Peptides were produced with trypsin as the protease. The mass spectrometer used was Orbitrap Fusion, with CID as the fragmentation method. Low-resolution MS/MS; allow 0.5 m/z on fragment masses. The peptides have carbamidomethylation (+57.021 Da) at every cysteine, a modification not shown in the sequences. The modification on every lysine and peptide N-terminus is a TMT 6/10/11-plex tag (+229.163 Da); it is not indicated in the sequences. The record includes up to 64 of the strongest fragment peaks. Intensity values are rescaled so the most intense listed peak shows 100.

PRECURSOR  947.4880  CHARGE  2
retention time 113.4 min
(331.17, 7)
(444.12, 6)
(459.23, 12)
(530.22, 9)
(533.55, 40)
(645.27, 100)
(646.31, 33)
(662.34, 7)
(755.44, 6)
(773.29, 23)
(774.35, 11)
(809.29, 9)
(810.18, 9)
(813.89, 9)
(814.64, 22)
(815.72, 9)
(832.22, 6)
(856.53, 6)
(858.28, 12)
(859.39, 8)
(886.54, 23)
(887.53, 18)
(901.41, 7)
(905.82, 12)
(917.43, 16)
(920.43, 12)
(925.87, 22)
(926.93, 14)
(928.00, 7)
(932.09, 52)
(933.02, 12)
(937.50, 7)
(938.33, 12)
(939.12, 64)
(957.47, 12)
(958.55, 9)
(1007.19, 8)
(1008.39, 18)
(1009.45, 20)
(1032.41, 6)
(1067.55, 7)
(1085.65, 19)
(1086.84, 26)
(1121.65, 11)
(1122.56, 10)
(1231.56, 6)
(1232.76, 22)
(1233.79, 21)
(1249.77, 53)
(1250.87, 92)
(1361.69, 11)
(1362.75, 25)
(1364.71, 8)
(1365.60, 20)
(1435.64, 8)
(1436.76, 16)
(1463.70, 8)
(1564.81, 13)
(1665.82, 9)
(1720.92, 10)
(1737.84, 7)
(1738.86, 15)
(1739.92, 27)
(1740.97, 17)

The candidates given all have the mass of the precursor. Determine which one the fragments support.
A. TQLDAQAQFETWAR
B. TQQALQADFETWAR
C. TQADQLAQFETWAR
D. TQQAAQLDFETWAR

Final answer: C, TQADQLAQFETWAR. Matches (b and y ions) = 13 for A, 9 for B, 19 for C and 9 for D.

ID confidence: 99%
Fragment ions: 331.17 [b(1)] | 459.23 [b(2)] | 530.22 [b(3)] | 533.55 [y(4)] | 645.27 [b(4)] | 646.31 [b(4) M+1] | 662.34 [y(5)] | 755.44 [b(5)-H2O] | 773.29 [b(5)] | 774.35 [b(5) M+1] | 809.29 [y(6)] | 886.54 [b(6)] | 920.43 [y(7)-NH3] | 937.50 [y(7)] | 957.47 [b(7)] | 958.55 [b(7) M+1] | 1008.39 [y(8)] | 1067.55 [b(8)-H2O] | 1085.65 [b(8)] | 1121.65 [y(9)] | 1231.56 [y(10)-H2O] | 1232.76 [b(9)] | 1233.79 [b(9) M+1] | 1249.77 [y(10)] | 1361.69 [b(10)] | 1364.71 [y(11)] | 1435.64 [y(12)]